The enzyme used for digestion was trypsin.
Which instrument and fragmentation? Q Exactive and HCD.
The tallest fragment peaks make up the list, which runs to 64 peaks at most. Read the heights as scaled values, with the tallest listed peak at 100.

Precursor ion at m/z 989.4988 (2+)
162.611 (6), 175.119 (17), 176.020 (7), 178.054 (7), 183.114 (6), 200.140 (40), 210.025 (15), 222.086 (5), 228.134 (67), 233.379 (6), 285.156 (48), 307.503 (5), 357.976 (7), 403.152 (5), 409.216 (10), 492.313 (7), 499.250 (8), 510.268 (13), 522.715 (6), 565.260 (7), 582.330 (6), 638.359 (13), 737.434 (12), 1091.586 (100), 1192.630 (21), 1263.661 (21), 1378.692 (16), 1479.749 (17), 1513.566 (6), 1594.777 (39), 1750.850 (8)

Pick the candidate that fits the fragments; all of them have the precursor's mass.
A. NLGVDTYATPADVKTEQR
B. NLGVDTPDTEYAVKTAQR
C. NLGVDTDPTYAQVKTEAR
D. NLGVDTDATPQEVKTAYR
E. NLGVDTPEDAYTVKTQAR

Result: D, NLGVDTDATPQEVKTAYR. A count of matched b and y ions gives 8 for A, 8 for B, 9 for C, 15 for D and 8 for E.

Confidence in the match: 0.99
Labelled peaks:
y_1: 175.119
a_2: 200.140
b_2: 228.134
b_3: 285.156
y_3: 409.216
b_5: 499.250
y_4: 510.268
y_5: 638.359
y_6: 737.434
y_9: 1091.586
y_10: 1192.630
y_11: 1263.661
y_12: 1378.692
y_13: 1479.749
y_14: 1594.777
y_16: 1750.850